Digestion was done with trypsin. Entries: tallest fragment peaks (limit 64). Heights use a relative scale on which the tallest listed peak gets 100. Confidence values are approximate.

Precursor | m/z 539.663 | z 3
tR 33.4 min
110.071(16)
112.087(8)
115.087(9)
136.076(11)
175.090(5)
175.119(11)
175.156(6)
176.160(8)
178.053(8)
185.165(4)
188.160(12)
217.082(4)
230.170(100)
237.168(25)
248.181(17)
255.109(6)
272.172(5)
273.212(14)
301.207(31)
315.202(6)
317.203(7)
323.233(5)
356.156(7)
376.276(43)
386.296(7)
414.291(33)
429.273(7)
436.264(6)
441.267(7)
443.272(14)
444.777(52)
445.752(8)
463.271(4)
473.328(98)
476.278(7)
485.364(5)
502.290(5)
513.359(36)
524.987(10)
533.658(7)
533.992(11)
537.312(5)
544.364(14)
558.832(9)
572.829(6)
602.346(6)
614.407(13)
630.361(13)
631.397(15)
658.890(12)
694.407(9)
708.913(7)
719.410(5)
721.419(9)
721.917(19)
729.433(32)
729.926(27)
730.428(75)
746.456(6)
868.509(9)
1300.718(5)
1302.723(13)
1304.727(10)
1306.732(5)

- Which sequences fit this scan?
  [+229.1629]-ALVTDRTSAPK[+229.1629] (prob. 99%)

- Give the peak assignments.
  112.087 imm(R-NH3) | 217.082 int(TD) | 230.170 tag ion | 237.168 y2++ | 273.212 a1 | 301.207 b1 | 376.276 y1 | 386.296 a2 | 414.291 b2 | 436.264 y6-NH3++ | 443.272 b6++ | 444.777 y6++ | 473.328 y2 | 485.364 a3 | 502.290 y7++ | 513.359 b3 | 533.658 prec-H2O+++ | 533.992 prec-NH3+++ | 537.312 b8++ | 544.364 y3 | 572.829 b9++ | 602.346 y9++ | 614.407 b4 | 631.397 y4 | 658.890 y10++ | 729.433 b5 | 868.509 b6-NH3

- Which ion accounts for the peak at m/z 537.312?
  You are looking at b8++ at m/z 537.312, which corresponds to the first 8 residues (ALVTDRTS), charge 2+.